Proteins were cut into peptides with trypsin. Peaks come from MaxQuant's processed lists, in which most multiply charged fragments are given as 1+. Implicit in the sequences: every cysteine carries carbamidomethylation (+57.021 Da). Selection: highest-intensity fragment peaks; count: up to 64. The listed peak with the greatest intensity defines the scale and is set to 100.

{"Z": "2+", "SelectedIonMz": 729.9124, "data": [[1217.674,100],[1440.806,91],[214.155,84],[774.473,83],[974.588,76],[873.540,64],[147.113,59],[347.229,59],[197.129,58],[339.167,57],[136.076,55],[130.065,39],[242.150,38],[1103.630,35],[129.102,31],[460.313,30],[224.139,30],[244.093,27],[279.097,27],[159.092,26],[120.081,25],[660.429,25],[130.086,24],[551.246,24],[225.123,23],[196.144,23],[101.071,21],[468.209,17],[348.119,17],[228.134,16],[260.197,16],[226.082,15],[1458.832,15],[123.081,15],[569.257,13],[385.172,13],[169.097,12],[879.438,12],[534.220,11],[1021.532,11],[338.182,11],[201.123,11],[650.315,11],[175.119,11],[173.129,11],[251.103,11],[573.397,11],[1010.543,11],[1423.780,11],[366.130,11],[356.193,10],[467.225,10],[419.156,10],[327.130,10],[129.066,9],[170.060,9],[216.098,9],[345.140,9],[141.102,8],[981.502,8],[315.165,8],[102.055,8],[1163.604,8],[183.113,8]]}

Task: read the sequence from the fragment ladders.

The neutral mass is 1457.810 Da for the 2+ precursor at m/z 729.9124.

We read the y series from the C-terminus, starting from water plus a proton (19.018):
y1 147.113: +128.095 = K
y2 260.197: +113.084 = L/I
y3 347.229: +87.032 = S
y4 460.313: +113.084 = L/I
y5 573.397: +113.084 = L/I
y6 660.429: +87.032 = S
y7 774.473: +114.044 = N
y8 873.540: +99.067 = V
y9 974.588: +101.048 = T
y10 1103.630: +129.042 = E
y11 1217.674: +114.044 = N
Beyond the last y ion, up to the whole peptide (MH+): 241.14 = possibly L/I + Q (order not shown)

Starting from a proton (1.007), the b series reads from the N-terminus:
b2 242.150: +241.143 = possibly L/I + Q (order not shown)
b3 356.193: +114.043 = N

These singly charged ions give only part of the sequence: [241.143]NETVNSLLSLK. L = Leu or Ile.

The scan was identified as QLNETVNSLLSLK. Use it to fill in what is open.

241.143: QL, 241.143 by calculation
Total: 1457.809 Da calculated, 1457.810 Da from the precursor.

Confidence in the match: secure
Peak annotations: y1 at 147.113, y2 at 260.197, y3 at 347.229, y4 at 460.313, y5 at 573.397, y6 at 660.429, y7 at 774.473, y8 at 873.540, y9 at 974.588, y10 at 1103.630, y11 at 1217.674, b2 at 242.150, b3 at 356.193, y1-H2O at 129.102, y1-NH3 at 130.086, b2-H2O at 224.139, b2-NH3 at 225.123, b3-H2O at 338.182, b3-NH3 at 339.167, b4-H2O at 467.225, b4-NH3 at 468.209, b5-NH3 at 569.257, b9-H2O at 981.502, a1 at 101.071, a2 at 214.155, internal-TV-CO at 173.129, internal-TV-H2O at 183.113, internal-TV at 201.123, internal-NE-CO at 216.098, internal-NE-H2O at 226.082, internal-LN at 228.134, internal-NE at 244.093, internal-TVN at 315.165, internal-NET-H2O at 327.130, internal-NET at 345.140, imm(E) at 102.055